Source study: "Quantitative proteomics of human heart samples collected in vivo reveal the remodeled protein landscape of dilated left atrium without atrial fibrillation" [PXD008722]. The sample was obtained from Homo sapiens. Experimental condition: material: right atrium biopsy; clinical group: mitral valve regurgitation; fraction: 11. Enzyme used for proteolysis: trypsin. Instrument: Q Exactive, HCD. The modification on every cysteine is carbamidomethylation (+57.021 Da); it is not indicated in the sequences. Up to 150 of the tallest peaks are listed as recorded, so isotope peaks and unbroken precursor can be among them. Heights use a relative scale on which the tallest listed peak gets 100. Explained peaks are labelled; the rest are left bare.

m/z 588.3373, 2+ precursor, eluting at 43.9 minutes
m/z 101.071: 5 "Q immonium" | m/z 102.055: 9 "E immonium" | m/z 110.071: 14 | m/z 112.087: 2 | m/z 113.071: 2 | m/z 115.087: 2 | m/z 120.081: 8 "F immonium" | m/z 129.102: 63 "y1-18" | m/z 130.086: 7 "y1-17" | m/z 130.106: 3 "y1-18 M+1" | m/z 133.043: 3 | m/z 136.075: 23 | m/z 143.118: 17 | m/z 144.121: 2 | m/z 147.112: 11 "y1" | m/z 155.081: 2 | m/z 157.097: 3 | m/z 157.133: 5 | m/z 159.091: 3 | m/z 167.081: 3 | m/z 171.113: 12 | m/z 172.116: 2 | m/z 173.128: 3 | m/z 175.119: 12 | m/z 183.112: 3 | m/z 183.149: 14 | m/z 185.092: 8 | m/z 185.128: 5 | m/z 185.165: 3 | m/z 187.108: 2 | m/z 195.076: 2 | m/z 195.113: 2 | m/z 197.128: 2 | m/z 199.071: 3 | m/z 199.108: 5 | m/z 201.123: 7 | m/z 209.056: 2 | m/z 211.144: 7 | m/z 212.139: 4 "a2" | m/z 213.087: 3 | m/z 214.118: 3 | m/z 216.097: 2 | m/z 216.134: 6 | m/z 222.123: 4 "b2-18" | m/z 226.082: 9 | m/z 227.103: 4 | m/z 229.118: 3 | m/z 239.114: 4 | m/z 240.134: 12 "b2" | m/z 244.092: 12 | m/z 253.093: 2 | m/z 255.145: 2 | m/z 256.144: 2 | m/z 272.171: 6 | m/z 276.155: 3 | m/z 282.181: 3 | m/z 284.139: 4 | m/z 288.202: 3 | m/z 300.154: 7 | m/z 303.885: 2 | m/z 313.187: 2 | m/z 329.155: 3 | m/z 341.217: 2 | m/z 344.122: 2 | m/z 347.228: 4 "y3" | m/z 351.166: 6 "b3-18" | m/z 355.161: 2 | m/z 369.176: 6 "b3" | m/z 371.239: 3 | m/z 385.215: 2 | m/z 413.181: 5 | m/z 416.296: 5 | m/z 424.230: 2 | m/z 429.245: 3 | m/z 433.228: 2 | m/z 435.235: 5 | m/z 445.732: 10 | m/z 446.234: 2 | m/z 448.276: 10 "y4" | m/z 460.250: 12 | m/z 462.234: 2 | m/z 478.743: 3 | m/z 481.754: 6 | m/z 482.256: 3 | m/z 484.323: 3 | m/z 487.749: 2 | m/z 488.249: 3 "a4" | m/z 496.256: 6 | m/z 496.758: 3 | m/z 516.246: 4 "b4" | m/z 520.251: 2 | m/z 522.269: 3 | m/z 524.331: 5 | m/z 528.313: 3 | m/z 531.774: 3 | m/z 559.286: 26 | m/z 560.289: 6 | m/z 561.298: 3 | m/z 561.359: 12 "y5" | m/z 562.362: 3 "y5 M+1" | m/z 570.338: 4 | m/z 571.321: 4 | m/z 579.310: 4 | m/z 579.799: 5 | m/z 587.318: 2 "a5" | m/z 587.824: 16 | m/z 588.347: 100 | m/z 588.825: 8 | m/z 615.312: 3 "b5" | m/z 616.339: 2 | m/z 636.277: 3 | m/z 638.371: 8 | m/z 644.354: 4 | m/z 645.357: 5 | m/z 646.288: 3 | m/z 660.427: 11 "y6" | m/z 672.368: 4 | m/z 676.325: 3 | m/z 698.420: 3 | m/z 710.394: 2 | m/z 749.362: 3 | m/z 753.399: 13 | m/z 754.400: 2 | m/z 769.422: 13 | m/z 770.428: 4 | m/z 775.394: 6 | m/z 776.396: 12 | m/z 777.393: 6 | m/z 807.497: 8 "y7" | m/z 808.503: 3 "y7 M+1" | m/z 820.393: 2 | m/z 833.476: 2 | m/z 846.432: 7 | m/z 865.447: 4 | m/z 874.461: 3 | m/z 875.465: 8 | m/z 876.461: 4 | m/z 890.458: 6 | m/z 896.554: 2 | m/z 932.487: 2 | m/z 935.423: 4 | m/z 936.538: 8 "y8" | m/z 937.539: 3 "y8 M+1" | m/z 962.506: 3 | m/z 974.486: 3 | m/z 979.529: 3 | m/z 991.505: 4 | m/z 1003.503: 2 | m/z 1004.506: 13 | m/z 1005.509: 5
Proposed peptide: [Gln->pyro-Glu]-QKEFVITSLK
Probability correct: 0.99
Lower-ranked matches: n/a
Mods: cyclisation to pyroglutamate on the N-terminus
Theoretical neutral mass: 1174.6598 Da
Intensity explained: 23%
Source protein: Endoplasmic reticulum transmembrane helix translocase (ATP13A1, Q9HD20)
Organism: Homo sapiens
Observed mass: 1174.660 Da